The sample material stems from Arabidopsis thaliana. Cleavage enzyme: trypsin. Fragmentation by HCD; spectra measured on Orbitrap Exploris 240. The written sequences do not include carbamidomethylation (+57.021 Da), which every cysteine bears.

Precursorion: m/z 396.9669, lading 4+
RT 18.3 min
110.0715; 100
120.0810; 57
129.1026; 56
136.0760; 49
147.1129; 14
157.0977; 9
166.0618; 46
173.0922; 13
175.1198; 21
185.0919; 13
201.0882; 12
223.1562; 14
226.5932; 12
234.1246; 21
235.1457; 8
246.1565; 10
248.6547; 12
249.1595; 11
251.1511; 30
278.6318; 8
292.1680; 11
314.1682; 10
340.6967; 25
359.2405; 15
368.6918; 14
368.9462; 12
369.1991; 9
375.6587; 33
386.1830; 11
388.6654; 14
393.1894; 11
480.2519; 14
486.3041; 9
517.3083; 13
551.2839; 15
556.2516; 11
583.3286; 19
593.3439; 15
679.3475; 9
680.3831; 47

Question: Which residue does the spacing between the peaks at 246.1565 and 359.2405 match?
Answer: A residue mass of 113.0841, that of leucine or isoleucine (L/I), matches the observed gap of 113.0840.

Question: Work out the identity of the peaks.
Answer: y1 +R 175.1198 | y2 +A 246.1565 | y3 +L 359.2405 | y4++ +H 248.6547 | y5 +S 583.3286 | y5++ 292.1680 | y6 +P 680.3831 | y6++ 340.6967 | y13++++ 368.6918 | b2 +IH 251.1511 | a2 223.1562 | int. PS-CO 157.0977 | int. PS 185.0919 | int. HPSA 393.1894 | int. PSAHY 556.2516 | immonium H 110.0715 | immonium Y 136.0760 | y13++++ M+1 368.9462 | y13++++ M+2 369.1991

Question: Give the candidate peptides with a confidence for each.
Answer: IHPSAHYVPSHLAR, almost certain, 99%